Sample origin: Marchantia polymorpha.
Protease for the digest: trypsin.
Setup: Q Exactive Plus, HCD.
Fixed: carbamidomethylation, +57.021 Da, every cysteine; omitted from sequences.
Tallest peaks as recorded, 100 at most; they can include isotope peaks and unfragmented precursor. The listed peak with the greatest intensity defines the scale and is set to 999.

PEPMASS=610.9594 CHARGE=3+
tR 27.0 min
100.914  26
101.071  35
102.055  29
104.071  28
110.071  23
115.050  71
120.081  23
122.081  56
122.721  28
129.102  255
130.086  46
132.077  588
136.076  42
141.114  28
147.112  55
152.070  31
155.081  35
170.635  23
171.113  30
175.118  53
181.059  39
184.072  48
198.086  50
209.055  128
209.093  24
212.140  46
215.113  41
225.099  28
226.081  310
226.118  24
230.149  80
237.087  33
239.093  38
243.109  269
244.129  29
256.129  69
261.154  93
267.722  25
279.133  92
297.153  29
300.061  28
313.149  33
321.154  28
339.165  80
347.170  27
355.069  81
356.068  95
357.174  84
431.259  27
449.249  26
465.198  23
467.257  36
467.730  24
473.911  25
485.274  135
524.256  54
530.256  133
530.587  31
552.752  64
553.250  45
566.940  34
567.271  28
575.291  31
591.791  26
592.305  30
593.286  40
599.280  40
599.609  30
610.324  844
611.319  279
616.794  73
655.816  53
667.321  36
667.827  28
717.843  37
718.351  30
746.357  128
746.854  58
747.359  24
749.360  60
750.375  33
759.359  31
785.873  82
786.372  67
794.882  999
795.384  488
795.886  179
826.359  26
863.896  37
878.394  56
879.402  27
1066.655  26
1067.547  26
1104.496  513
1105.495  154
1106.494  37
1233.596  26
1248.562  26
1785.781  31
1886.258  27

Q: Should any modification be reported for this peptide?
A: Negative.

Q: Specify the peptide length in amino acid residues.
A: The peptide is 16 residues long.

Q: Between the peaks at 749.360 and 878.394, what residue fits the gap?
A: Measured gap 129.034 versus residue mass 129.043: a match to glutamate (E).

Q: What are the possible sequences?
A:
- NQPGTTKPEEGERQPY	99%

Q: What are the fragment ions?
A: 101.071 = imm Q | 102.055 = imm E | 136.076 = imm Y | 155.081 = int(PG) | 212.140 = int(TK-H2O) | 215.113 = a2 | 225.099 = b2-H2O | 226.081 = b2-NH3 | 226.118 = int(QP) | 230.149 = int(TK) | 243.109 = b2 | 256.129 = int(PGT) | 279.133 = y2 | 357.174 = int(PGTT) | 485.274 = int(PGTTK) | 530.256 = y14³⁺ | 530.587 = y14³⁺ isotope | 552.752 = y9²⁺ | 553.250 = y9²⁺ isotope | 599.280 = b6 | 616.794 = y10²⁺ | 667.321 = y11²⁺ | 667.827 = y11²⁺ isotope | 717.843 = y12²⁺ | 718.351 = y12²⁺ isotope | 746.357 = y13²⁺ | 746.854 = y13²⁺ isotope | 747.359 = y13²⁺ 2nd isotope | 749.360 = y6 | 785.873 = y14-H2O²⁺ | 786.372 = y14-H2O²⁺ isotope | 794.882 = y14²⁺ | 795.384 = y14²⁺ isotope | 795.886 = y14²⁺ 2nd isotope | 878.394 = y7 | 879.402 = y7 isotope | 1104.496 = y9 | 1105.495 = y9 isotope | 1106.494 = y9 2nd isotope